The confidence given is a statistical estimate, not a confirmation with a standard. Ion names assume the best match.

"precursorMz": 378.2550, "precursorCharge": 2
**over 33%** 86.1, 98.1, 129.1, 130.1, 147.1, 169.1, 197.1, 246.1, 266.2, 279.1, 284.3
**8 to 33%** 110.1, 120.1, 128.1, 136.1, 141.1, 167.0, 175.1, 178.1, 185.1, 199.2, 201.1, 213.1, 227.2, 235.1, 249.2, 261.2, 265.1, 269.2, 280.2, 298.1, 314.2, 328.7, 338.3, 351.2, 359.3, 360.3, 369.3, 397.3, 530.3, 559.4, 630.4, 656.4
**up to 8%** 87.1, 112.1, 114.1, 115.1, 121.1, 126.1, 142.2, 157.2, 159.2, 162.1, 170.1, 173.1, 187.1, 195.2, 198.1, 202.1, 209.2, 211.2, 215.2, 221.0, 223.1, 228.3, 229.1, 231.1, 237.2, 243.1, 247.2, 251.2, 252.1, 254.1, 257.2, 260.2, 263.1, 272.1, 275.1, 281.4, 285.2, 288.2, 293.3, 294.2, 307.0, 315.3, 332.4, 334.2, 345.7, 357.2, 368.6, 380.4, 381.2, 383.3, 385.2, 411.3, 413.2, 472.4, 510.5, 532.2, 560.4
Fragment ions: 86.1 imm L/I, 98.1 a1, 126.1 b1, 129.1 y1-H2O, 130.1 y1-NH3, 147.1 y1, 169.1 a2, 197.1 b2, 246.1 y2, 266.2 b3-H2O, 284.3 b3, 359.3 y3, 397.3 b4, 472.4 y4, 559.4 y5, 560.4 y5 isotope, 630.4 y6
Possible sequences:
  [+26.0157]-VASLLVK (85%)
Monoisotopic mass: 754.4953 Da
Cleavages seen: 6 of 6
Precursor neutral mass: 754.495 Da
Residues whose order the peaks leave open: none

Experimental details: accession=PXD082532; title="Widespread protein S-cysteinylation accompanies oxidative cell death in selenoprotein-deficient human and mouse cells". Species listed for the study: Homo sapiens and Mus musculus. Sample details: extract: in-gel tryptic digest. Proteolysis was carried out with trypsin. Mass spectrometer Orbitrap Fusion Lumos, fragmentation HCD. Expect fragment mass errors of up to 0.5 m/z.